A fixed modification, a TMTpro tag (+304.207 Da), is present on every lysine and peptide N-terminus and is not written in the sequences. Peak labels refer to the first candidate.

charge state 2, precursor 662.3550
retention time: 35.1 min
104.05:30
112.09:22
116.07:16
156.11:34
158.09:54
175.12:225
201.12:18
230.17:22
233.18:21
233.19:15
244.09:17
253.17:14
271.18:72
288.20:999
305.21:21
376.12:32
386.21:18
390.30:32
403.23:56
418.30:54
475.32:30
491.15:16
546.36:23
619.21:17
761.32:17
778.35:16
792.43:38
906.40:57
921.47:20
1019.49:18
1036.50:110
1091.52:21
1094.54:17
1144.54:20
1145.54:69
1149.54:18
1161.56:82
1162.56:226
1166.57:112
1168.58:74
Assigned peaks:
104.05 → imm M
112.09 → imm R-NH3
158.09 → y(1)-NH3
175.12 → y(1)
244.09 → int GAD
271.18 → y(2)-NH3
288.20 → y(2)
305.21 → tag ion
376.12 → int DME
386.21 → y(3)-NH3
390.30 → a(1)
403.23 → y(3)
418.30 → b(1)
475.32 → b(2)
491.15 → int DMED
546.36 → b(3)
761.32 → y(6)-NH3
778.35 → y(6)
792.43 → b(5)
906.40 → y(8)
921.47 → b(6)
1036.50 → b(7)
Peptide: LGADMEDLR
Certainty: confident, 99%
Next best: nothing close
Formula: C49[13C]7H95N13[15N]2O19S | Theoretical neutral mass: 1322.6825 Da | Precursor mass error: +9.8 ppm | Backbone bonds with an ion: 7 of 8 | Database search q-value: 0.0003 | From protein: Apolipoprotein E (Apoe, P08226)

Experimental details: The analysed material came from Mus musculus. Conditions of this sample: run type: fraction series; material: white adipose tissue; fraction: basic pH reverse phase fraction 19. Proteolytic enzyme: trypsin. Peptides were fragmented with HCD and the spectra were recorded on Q Exactive HF.